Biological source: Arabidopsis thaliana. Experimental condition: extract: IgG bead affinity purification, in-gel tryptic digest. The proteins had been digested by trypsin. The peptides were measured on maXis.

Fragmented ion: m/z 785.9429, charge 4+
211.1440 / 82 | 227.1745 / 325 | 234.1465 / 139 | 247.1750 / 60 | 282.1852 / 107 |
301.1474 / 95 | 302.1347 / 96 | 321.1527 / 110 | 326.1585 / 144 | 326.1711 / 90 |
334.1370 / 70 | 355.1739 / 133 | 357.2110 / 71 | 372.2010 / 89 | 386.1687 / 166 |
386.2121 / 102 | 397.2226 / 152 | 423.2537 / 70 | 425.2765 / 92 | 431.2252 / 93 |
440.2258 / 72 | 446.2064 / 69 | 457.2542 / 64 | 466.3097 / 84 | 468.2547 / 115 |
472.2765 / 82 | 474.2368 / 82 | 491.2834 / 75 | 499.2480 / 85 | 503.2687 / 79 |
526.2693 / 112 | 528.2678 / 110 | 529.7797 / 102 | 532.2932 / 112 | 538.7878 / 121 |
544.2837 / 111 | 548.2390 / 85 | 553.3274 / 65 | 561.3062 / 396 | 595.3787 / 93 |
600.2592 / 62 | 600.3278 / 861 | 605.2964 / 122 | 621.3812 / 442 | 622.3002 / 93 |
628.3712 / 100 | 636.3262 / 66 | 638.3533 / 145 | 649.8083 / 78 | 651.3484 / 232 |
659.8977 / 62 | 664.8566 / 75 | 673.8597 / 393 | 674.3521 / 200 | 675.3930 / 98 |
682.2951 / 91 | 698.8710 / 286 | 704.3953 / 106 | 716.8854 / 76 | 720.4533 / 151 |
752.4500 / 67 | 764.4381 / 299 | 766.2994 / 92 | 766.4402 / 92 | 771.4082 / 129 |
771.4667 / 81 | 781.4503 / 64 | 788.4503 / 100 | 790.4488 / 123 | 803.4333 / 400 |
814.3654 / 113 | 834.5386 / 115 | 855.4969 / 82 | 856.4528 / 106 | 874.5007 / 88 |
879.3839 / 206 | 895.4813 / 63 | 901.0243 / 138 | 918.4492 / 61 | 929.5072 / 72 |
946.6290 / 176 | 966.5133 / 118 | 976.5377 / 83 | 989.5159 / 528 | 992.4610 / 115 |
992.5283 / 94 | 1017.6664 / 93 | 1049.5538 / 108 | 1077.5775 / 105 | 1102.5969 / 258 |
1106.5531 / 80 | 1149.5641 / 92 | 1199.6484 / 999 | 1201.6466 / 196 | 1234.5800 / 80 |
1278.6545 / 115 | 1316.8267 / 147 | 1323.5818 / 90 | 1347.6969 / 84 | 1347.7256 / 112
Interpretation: HALDTLLQTTFVNSVDAPSLALLVPIVHR, probability 90%
Molecular formula: C143H234N38O41 | Error: +1.0 ppm | Bonds covered: 8 of 28 | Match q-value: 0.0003 | Measured neutral mass: 3139.742 Da | Order taken from the database: H1-L6, Q8-V12, N13-S14, V15-L20, P25-R29
Ions assigned:
* 326.1711 = b6(2+)
* 538.7878 = b10-18(2+)
* 621.3812 = y5
* 651.3484 = b6
* 720.4533 = y6
* 764.4381 = b7
* 771.4082 = b14(2+)
* 781.4503 = parent-18(4+)
* 901.0243 = y17(2+)
* 946.6290 = y8
* 1017.6664 = y9
* 1077.5775 = b10-17